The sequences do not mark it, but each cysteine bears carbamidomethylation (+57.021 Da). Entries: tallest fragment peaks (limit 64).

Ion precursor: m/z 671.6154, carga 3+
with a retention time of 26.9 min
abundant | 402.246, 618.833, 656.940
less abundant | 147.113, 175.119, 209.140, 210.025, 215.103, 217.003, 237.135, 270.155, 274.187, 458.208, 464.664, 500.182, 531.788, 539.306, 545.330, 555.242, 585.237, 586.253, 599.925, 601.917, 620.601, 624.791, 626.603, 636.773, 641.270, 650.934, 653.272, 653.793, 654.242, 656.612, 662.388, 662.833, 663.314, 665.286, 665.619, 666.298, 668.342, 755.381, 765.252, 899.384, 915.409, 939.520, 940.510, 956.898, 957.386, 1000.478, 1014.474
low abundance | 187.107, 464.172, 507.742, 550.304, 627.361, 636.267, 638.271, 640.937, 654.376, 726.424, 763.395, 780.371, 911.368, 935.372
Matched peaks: y1 at 175.119, y2 at 274.187, y3 at 402.246, y4 at 539.306, y4^2+ at 270.155, y5 at 668.342, y6 at 755.381, y7 at 915.409, y7^2+ at 458.208, y8 at 1014.474, y8^2+ at 507.742, y10^2+ at 624.791, y15^2+ at 957.386, b6 at 765.252, b7^2+ at 464.664, b8^2+ at 500.182, precursor-H2O^3+ at 665.619
Ranking: {"VDCTQHYAVCSEHQVR + an aluminium ion in place of three protons (+23.958 Da) (site open)": "fairly high"}
Source protein: Thioredoxin domain-containing protein 5 (Txndc5, Q91W90); Protein positions: 231-246; Measured neutral mass: 2011.824 Da

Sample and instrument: This one is from Mus musculus. The sample: strain: C57BL/6; material: jejunum enterocytes. The protein sample was treated with trypsin for digestion. Acquired with HCD fragmentation.